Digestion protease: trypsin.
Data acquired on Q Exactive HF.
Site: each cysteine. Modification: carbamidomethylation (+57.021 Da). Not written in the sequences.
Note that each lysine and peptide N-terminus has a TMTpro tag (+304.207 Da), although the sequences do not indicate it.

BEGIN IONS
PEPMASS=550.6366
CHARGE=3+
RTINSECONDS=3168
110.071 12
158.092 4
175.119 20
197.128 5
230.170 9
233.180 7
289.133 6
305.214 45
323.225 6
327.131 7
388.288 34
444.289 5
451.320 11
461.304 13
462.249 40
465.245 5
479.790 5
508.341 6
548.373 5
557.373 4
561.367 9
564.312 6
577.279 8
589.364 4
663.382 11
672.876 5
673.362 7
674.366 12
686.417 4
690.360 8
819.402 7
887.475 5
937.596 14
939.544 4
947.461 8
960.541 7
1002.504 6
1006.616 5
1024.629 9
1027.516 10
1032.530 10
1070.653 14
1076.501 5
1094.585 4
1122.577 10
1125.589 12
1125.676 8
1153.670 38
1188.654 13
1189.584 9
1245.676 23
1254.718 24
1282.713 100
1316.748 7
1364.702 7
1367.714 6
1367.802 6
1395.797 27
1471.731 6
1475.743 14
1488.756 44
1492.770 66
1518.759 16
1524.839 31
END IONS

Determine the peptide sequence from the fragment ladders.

Precursor m/z 550.6366 at 3+ works out to 1648.888 Da neutral mass.

y ions in order from the C-terminus, measured from water plus a proton (19.018):
y1 175.119: +156.101 = R
y? 462.249: +287.130 = a gap (could be M + R, or T + W, in either order)
y? 577.279: +115.030 = D
y? 690.360: +113.081 = L/I
y? 819.402: +129.042 = E
y? 947.461: +128.059 = Q
y? 1076.501: +129.040 = E
y? 1189.584: +113.083 = L/I
The whole peptide (MH+) lies 460.31 above the last y ion, matching R with the terminal +304.21

Reading from the N-terminal end, the b series starts at a proton (1.007):
b? 960.541: +959.534 = an unresolved gap
b? 1188.654: +228.113 = a gap (could be D + L/I, or E + V, or M + P, in either order)
b? 1245.676: +57.022 = G
How far from the last b ion to MH+ minus water? 386.21 = an unresolved gap

Given the precursor mass, the b ion at 1245.676 and the y ion at 175.119 break bonds that are 230.11 apart: a gap (could be E + T, or M + V, in either order)

Putting the steps together: RLEQELDG[gap 230.11]R. This is not a full sequence. L stands for leucine or isoleucine, which have the same mass.

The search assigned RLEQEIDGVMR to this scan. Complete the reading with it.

230.11: VM, 230.109 by calculation
Its calculated mass is 1648.889 Da, and the precursor gives 1648.888.

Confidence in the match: 0.99
Annotation:
mz,ion
175.119,y1 +R
462.249,y4 +GVM
577.279,y5 +D
690.360,y6 +I
819.402,y7 +E
947.461,y8 +Q
1076.501,y9 +E
1189.584,y10 +L
960.541,b5
1188.654,b7 +ID
1245.676,b8 +G
672.876,b9 2+ +V
158.092,y1-NH3
289.133,y2-NH3
557.373,b2-NH3
686.417,b3-NH3
305.214,intact tag